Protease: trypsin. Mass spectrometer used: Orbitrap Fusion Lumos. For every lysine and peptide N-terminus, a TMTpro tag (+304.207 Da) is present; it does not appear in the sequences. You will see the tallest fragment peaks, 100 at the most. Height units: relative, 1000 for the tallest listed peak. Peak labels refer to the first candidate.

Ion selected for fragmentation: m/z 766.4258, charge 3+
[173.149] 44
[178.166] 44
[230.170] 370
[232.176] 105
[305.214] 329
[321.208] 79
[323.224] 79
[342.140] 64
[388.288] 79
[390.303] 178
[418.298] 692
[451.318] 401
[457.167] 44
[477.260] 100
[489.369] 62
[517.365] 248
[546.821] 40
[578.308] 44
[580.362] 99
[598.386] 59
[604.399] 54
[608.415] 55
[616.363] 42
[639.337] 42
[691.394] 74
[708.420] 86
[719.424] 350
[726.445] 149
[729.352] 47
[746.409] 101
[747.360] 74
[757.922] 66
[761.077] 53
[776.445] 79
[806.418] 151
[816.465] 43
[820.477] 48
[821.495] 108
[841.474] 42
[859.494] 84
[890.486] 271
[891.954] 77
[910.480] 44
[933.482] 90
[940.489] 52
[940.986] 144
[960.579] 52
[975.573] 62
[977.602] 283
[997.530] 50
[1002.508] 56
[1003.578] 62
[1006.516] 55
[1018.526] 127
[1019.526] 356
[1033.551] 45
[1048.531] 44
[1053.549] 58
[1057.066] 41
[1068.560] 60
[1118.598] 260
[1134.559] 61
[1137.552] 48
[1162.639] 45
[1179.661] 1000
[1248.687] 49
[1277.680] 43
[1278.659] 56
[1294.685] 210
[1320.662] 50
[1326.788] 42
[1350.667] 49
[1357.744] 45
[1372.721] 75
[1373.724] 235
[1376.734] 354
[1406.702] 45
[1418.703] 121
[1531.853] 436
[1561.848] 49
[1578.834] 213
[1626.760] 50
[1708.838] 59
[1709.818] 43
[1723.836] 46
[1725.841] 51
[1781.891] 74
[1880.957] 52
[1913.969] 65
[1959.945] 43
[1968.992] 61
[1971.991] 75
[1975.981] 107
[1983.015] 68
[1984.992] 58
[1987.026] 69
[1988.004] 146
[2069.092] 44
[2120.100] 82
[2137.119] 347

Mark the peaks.
y(1) +K: 451.318
y(2) +E: 580.362
y(3) +Q: 708.420
y(4) +I: 821.495
y(5) +R: 977.602
y(6)++ +D: 546.821
y(7) +S: 1179.661
y(8) +N(deam): 1294.685
y(11) +GNI: 1578.834
y(14)++ +VSD: 940.489
b(1) +L: 418.298
b(2) +V: 517.365
b(3) +S: 604.399
b(4) +D: 719.424
b(5) +G: 776.445
b(6) +N: 890.486
b(7) +I: 1003.578
b(8) +N(deam): 1118.598
b(10) +SD: 1320.662
y(3)-NH3: 691.394
y(5)-NH3: 960.579
y(7)-NH3: 1162.639
y(8)-NH3++: 639.337
a(1): 390.303
a(2): 489.369
a(7): 975.573
intact tag: 305.214

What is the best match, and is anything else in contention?
LVSDGNIN(deam)SDRIQEK
Certainty: almost certain
Not ruled out: -

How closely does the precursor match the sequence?
We calculate m/z 766.4246, so the error is +1.6 ppm.

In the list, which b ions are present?
b1, b2, b3, b4, b5, b6, b7, b8 and b10.

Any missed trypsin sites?
The count is 1, after R11.